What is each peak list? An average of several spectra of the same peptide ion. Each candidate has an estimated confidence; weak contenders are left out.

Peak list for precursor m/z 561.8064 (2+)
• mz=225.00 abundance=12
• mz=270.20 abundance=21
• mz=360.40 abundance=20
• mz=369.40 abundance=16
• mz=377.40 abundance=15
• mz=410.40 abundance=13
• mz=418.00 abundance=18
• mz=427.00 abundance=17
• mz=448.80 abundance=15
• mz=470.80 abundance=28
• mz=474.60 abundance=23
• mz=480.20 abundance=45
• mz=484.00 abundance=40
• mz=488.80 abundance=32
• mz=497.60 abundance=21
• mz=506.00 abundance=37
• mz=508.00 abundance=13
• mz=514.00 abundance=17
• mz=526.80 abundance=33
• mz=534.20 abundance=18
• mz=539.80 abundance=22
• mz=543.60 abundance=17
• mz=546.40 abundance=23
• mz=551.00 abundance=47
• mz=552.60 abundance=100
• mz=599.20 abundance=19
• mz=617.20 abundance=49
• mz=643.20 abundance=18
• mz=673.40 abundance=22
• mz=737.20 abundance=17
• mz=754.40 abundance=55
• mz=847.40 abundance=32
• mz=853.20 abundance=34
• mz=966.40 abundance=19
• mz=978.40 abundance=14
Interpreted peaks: 480.20 (y4), 617.20 (y5), 754.40 (y6), 853.20 (y7), 966.40 (y8), 484.00 (y8^2), 270.20 (b3), 369.40 (b4), 506.00 (b5), 643.20 (b6), 847.40 (b8), 488.80 (b9^2), 599.20 (y5-H2O), 737.20 (y6-NH3), 552.60 (p-H2O^2)
Candidates: {"GVIVHHGFEK": "very strong"}
PTMs: none
Matched intensity: 57%
Bond coverage: 7 of 9
Residues whose order the peaks leave open: G1-V2, G7-F8

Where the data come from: The biological source of the sample is Danio rerio. Fragmented using CID. Fragments were measured at unit resolution, so match them within 0.5 m/z.